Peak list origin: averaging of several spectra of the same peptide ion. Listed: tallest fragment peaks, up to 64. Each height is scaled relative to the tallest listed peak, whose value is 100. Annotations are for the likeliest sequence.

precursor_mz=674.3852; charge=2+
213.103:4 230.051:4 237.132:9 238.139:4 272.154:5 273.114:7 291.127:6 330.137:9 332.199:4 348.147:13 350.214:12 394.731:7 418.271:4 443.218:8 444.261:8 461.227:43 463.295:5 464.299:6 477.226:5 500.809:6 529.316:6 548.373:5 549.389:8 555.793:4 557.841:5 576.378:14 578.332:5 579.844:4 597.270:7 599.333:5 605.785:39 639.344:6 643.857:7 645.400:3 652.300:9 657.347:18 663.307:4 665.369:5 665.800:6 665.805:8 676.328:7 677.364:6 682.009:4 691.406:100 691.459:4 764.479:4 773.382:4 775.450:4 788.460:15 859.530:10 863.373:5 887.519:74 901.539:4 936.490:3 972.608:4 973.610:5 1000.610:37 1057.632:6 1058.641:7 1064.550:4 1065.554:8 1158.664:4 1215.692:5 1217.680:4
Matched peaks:
mz,ion
291.13,y3
348.15,y4
461.23,y5
657.35,y7
237.13,b2
350.21,b3
463.30,b4
576.38,b5
691.41,b6
788.46,b7
394.73,b7^2
887.52,b8
444.26,b8^2
1000.61,b9
500.81,b9^2
1057.63,b10
529.32,b10^2
1158.66,b11
579.84,b11^2
1215.69,b12
273.11,y3-18
330.14,y4-18
443.22,y5-18
639.34,y7-18
332.20,b3-18
859.53,a8
972.61,a9
665.37,p-18^2
272.15,internal LGT
973.61,a9 iso1
1058.64,b10 iso1
Rank 1: HVLLLDPVLGTGN (very strong, 99%)
Modifications: none; Molecular formula: C61H102N16O18; Theoretical neutral mass: 1346.7558 Da; Matched intensity: 69%; Cleavages seen: 11 of 12

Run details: Organism(s): Zea mays. Fragmentation | CID.